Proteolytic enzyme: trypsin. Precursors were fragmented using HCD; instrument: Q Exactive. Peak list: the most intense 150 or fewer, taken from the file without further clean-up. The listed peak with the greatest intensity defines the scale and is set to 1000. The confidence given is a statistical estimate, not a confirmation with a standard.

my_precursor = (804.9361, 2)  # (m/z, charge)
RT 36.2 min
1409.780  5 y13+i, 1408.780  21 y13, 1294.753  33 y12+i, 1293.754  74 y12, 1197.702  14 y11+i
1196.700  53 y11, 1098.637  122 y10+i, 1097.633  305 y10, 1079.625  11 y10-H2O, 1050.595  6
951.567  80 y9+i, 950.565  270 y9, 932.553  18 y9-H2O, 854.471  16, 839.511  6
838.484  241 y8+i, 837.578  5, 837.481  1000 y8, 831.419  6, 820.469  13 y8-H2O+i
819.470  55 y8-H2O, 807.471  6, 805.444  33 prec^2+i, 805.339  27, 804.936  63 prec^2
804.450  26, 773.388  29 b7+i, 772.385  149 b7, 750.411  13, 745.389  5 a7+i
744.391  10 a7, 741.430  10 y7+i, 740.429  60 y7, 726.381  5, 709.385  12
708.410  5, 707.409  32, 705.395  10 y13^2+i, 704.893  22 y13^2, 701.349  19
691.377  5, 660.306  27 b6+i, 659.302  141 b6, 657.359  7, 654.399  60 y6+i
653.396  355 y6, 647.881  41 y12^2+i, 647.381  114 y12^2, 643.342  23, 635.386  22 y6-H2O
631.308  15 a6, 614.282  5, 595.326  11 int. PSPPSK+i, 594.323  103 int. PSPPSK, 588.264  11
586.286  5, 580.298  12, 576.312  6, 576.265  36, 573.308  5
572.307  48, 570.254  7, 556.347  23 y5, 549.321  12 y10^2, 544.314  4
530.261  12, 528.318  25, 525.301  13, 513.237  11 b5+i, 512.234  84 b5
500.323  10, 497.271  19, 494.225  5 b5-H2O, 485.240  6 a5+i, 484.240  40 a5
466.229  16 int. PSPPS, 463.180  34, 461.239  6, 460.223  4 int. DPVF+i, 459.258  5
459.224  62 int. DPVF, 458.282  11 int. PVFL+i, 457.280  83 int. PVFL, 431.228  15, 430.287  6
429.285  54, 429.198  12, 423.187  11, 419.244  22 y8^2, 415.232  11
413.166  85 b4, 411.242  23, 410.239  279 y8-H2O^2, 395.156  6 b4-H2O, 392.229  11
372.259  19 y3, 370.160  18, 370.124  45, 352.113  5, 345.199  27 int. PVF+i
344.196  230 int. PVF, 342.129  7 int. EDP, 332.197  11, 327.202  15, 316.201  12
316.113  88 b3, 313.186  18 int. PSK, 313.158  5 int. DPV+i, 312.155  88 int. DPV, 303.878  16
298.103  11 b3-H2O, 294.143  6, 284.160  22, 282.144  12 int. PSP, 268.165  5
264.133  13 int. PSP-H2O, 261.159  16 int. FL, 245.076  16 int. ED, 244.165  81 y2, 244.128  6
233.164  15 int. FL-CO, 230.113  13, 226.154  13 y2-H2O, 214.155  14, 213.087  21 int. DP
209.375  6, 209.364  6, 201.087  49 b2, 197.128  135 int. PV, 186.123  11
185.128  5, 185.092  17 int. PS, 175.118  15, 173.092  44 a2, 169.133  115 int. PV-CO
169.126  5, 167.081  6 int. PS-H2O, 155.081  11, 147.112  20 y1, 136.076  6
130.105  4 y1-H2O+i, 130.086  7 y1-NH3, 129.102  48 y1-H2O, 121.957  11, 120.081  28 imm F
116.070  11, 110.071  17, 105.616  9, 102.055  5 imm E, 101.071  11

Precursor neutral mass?
1607.858 Da, which is the difference m/z − 1.00728 multiplied by 2.

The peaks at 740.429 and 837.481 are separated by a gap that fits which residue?
Gap: 97.052 | Match: proline (P) | Residue mass: 97.053

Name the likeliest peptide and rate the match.
AEDPVFLPSPPSKPK
How sure: firm, 99%

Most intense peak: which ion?
At m/z 837.481 the ion is y8, which denotes the last 8 residues (PSPPSKPK), charge 1+.

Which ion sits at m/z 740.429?
m/z 740.429 is assigned as y7, that is, the last 7 residues (SPPSKPK), charge 1+.

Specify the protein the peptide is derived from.
Titin (TTN, Q8WZ42), residues 27004 to 27018.

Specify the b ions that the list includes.
b2, b3, b4, b5, b6 and b7.